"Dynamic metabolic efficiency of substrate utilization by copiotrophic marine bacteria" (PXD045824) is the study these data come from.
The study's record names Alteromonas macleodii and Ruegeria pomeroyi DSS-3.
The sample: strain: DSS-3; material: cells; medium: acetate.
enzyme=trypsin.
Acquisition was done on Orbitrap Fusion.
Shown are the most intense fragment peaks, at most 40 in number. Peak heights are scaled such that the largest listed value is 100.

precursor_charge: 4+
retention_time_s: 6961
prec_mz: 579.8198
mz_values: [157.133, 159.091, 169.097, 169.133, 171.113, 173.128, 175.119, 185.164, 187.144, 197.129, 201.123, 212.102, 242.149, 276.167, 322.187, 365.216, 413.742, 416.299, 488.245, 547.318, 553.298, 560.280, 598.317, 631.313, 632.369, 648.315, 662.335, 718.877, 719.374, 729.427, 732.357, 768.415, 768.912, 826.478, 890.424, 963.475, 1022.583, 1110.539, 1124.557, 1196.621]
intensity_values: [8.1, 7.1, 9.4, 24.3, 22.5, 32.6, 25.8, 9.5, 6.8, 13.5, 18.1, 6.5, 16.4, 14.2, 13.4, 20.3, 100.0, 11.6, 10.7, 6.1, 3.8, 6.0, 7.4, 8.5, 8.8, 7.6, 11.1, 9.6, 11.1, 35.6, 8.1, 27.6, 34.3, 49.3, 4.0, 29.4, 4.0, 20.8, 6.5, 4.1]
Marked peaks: y1 at 175.119 | y3 at 416.299 | y5 at 632.369 | y6 at 729.427 | y6++ at 365.216 | y7++ at 413.742 | y7+++ at 276.167 | y9 at 1022.583 | y10++ at 547.318 | b2 at 171.113 | b3 at 242.149 | b9 at 826.478 | b10 at 963.475 | b11 at 1110.539 | AP internal at 169.097 | PV-CO internal at 169.133 | LS-CO internal at 173.128 | PV internal at 197.129 | LS internal at 201.123
Leading candidate: VAALLSGDVDFIAPVPPTDLKR + a sodium ion in place of a proton (+21.982 Da) (site open)
Confidence: 90%
Next best: n/a
Protein's organism: Ruegeria pomeroyi